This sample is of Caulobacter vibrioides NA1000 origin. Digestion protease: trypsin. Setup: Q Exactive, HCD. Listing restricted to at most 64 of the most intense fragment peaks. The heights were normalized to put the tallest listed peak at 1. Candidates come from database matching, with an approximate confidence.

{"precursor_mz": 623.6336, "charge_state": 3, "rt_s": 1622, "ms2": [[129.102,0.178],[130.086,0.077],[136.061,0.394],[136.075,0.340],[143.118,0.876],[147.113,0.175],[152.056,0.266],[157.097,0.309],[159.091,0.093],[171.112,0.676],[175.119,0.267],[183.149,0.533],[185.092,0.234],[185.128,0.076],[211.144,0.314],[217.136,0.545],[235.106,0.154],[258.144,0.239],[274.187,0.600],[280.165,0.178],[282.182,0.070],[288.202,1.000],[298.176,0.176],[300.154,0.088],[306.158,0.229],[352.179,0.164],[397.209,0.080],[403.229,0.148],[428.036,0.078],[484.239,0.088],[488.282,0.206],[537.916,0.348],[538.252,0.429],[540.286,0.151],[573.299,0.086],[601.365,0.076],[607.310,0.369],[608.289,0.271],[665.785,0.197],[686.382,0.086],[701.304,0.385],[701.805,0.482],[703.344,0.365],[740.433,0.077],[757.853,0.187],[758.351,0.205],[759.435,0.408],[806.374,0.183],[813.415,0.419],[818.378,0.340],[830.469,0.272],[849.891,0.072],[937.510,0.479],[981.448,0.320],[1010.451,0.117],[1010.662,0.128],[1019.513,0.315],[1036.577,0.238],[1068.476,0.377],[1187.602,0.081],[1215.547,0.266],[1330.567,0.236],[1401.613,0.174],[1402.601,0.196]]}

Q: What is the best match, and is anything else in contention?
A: AVSPLADFSYDYHDLR, probability 99%

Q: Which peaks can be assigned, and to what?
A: 136.075: imm(Y); 143.118: a2; 157.097: SP-CO internal; 171.112: b2; 175.119: y1; 183.149: PL-CO internal; 185.092: SP internal; 185.128: LA internal; 211.144: PL internal; 235.106: FS internal; 258.144: b3; 280.165: SPL-H2O internal; 282.182: PLA internal; 288.202: y2; 298.176: SPL internal; 300.154: LAD internal; 352.179: y5++; 397.209: PLAD internal; 403.229: y3; 537.916: y13+++; 538.252: y13+++ M+1; 540.286: y4; 665.785: y10++; 701.304: y11++; 701.805: y11++ M+1; 703.344: y5; 757.853: y12++; 758.351: y12++ M+1; 806.374: y13++; 818.378: y6; 849.891: y14++; 981.448: y7; 1068.476: y8; 1215.547: y9; 1330.567: y10; 1401.613: y11
Further peaks fit a co-eluting peptide: DTSLRLPPGVAGTIVDVR, charge 3, m/z 622.69; its peaks: 274.187: y2; 488.282: y4; 573.299: b5; 601.365: y5; 686.382: b6; 759.435: y7; 830.469: y8; 937.510: b9; 1036.577: b10